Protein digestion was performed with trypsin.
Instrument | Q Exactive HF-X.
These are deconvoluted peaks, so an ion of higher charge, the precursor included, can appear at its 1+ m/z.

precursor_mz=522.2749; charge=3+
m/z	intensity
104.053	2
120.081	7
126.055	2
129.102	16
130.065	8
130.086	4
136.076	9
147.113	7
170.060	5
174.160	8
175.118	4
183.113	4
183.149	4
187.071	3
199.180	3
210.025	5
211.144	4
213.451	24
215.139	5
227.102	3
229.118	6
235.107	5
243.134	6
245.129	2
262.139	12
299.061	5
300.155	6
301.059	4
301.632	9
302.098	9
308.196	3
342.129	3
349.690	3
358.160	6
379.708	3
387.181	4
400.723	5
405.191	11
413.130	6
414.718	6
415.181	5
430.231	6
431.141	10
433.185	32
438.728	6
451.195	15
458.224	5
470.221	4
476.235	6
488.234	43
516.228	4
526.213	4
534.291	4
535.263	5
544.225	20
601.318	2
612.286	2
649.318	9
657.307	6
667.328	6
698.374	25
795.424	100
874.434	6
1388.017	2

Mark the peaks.
* 129.102 = y1-H2O
* 130.086 = y1-NH3
* 147.113 = y1
* 183.149 = IP-CO internal
* 187.071 = DA internal
* 211.144 = IP internal
* 215.139 = a2
* 227.102 = PE internal
* 229.118 = DL internal
* 243.134 = b2
* 262.139 = y2
* 300.155 = ADL internal
* 302.098 = DAD internal
* 308.196 = IPP internal
* 342.129 = PED internal
* 349.690 = y6^2+
* 358.160 = b3
* 415.181 = DADL internal
* 431.141 = EDAD internal
* 470.221 = y4-H2O
* 488.234 = y4
* 516.228 = a5
* 526.213 = b5-H2O
* 534.291 = PPLPE internal
* 544.225 = b5
* 601.318 = y5
* 649.318 = PPLPED internal
* 657.307 = b6
* 698.374 = y6
* 795.424 = y7

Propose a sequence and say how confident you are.
1. IEDADLIPPLPEDK (0.99)

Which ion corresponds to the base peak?
It is y7 at m/z 795.424: the last 7 residues (PPLPEDK), charge 1+.

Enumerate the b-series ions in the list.
b2, b3, b5 and b6.

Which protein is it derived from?
Thrombospondin-1 (thbs1, P35448), residues 64 to 77; number of other genes with the same peptide: 2.

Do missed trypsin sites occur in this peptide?
Zero.